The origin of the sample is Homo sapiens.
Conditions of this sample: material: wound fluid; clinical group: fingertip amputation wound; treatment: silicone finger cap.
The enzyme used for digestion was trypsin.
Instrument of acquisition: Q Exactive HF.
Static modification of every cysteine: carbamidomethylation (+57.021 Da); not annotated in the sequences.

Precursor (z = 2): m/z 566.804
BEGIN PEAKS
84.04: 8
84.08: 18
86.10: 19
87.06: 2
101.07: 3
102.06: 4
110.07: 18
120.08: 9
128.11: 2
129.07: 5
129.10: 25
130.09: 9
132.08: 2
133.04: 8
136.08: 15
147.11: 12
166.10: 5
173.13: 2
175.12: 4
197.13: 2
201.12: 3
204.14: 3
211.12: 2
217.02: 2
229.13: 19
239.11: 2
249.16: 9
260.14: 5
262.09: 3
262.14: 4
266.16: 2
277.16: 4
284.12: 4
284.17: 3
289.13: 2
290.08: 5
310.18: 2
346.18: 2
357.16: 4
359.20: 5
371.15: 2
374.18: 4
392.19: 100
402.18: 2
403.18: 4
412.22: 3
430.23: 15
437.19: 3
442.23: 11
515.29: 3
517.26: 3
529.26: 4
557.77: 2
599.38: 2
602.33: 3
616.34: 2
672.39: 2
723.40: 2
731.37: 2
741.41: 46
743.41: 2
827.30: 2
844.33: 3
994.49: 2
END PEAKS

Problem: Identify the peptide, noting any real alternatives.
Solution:
  (+26.02)-GLPAPGPSPADK (prob. 0.90)

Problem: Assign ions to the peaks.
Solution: y1+ = 147.11, y2+ = 262.14, y4+ = 430.23, y5+ = 517.26, b1+ = 84.04, b2+ = 197.13, b7+ = 616.34, y1-H2O+ = 129.10, y1-NH3+ = 130.09, y4-H2O+ = 412.22, imm K-NH3 = 84.08, imm L/I = 86.10